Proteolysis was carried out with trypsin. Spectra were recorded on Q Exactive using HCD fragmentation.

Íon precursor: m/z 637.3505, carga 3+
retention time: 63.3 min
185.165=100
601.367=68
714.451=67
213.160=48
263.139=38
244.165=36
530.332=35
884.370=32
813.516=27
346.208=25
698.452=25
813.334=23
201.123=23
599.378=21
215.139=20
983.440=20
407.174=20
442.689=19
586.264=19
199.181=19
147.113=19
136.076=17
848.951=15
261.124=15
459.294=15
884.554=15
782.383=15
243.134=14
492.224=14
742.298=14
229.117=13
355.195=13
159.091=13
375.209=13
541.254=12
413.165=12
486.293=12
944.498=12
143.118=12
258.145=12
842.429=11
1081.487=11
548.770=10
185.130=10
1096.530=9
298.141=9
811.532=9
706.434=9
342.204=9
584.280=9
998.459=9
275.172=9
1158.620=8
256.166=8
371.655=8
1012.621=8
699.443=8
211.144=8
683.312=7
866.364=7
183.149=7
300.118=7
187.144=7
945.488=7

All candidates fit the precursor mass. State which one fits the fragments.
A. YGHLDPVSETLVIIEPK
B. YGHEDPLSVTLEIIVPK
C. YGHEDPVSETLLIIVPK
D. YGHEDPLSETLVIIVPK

Chosen: A (YGHLDPVSETLVIIEPK). Matched b and y ions per candidate: 10 for A, 5 for B, 2 for C and 2 for D.

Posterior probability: 0.99
Fragment annotation:
| m/z | ion |
|---|---|
| 147.113 | y1 +K |
| 244.165 | y2 +P |
| 486.293 | y4 +IE |
| 599.378 | y5 +I |
| 698.452 | y6 +V |
| 811.532 | y7 +L |
| 586.264 | b5 |
| 683.312 | b6 +P |
| 782.383 | b7 +V |
| 998.459 | b9 +SE |
| 355.195 | y3-H2O |
| 1081.487 | b10-H2O |
| 541.254 | b10-H2O(2+) |
| 136.076 | immonium Y |